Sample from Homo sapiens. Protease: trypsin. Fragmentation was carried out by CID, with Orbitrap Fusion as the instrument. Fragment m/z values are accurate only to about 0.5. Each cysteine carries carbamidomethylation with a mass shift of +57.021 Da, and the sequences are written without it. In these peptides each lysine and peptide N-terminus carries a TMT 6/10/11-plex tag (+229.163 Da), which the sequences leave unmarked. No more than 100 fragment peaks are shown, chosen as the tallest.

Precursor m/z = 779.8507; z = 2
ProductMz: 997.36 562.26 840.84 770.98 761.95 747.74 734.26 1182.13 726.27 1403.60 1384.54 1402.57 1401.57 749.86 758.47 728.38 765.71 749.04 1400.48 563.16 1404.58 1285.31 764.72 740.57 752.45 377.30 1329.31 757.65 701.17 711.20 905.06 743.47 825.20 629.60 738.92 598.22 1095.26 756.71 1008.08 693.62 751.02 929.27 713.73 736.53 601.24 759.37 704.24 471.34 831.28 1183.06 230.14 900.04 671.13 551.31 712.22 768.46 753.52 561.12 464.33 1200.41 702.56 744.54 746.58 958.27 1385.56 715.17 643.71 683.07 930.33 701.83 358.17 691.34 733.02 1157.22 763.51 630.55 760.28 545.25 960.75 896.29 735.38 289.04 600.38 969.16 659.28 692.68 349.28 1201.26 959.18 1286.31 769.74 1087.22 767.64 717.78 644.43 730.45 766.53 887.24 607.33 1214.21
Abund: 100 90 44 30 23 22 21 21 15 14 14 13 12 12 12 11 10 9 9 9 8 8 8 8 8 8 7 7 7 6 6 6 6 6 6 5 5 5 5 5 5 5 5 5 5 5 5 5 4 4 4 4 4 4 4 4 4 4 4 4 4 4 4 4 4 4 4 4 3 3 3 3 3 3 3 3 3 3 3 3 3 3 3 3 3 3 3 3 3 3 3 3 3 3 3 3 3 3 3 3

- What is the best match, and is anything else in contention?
  FSSCNGDCGAVR, very high

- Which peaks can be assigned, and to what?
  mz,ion
349.28,a(1)
377.30,b(1)
464.33,b(2)
545.25,y(5)-NH3
551.31,b(3)
562.26,y(5)
563.16,y(5) M+1
659.28,y(6)-H2O
711.20,b(4)
734.26,y(7)
735.38,y(7) M+1
770.98,parent-H2O++
831.28,y(8)-NH3
997.36,b(7)
1285.31,b(10)
1286.31,b(10) M+1
1384.54,b(11)
1385.56,b(11) M+1